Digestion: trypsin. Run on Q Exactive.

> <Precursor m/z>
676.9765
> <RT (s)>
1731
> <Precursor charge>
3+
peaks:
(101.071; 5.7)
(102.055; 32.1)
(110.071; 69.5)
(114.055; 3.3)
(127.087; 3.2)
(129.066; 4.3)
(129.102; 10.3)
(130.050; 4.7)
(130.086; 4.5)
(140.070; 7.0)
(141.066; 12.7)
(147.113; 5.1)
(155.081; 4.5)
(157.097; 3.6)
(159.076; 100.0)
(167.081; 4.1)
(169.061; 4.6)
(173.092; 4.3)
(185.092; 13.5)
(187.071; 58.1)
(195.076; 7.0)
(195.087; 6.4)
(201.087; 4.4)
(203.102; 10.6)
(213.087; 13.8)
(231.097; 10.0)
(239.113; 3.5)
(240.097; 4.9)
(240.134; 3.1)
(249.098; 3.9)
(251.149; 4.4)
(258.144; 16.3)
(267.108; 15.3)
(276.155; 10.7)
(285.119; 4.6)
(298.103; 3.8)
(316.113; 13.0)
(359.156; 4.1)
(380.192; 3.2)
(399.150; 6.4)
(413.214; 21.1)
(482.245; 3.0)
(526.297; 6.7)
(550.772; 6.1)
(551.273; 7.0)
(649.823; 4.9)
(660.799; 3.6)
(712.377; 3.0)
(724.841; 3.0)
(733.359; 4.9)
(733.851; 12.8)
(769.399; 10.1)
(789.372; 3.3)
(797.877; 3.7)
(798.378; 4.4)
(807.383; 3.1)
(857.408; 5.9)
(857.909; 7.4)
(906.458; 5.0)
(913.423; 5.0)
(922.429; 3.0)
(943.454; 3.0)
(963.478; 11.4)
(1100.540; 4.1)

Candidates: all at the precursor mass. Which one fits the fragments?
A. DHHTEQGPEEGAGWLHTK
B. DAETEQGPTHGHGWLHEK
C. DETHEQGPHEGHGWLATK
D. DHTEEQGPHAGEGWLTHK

Best fit: B
Looking at matched b and y ions, we get 1 for A, 15 for B, 2 for C and 2 for D.

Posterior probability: 0.99
Assignments: 159.076 (a2); 110.071 (immonium H); 187.071 (b2); 102.055 (immonium E); 413.214 (y3); 258.144 (y2-H2O); 267.108 (internal HE); 213.087 (internal ET-H2O); 316.113 (b3); 733.851 (y13-NH3 2+); 963.478 (y8); 276.155 (y2); 203.102 (internal ET-CO); 129.102 (y1-H2O); 769.399 (y6); 231.097 (internal ET); 857.909 (y15 2+ 13C); 551.273 (y9 2+ 13C); 526.297 (y4); 195.087 (internal HG); 399.150 (b4-H2O); 550.772 (y9 2+); 857.408 (y15 2+); 101.071 (immonium Q); 147.113 (y1); 906.458 (y7); 913.423 (y16-NH3 2+); 733.359 (y13-H2O 2+); 649.823 (y11 2+); 169.061 (b2-H2O); 130.086 (y1-NH3); 155.081 (internal GP); 251.149 (internal LH); 798.378 (y14-NH3 2+); 201.087 (internal AE); 173.092 (internal AE-CO); 359.156 (internal TEQ); 1100.540 (y9); 249.098 (internal HE-H2O); 298.103 (b3-H2O); 797.877 (y14-H2O 2+); 239.113 (internal TH); 380.192 (internal LHE); 127.087 (internal GP-CO); 482.245 (y8 2+); 712.377 (y5)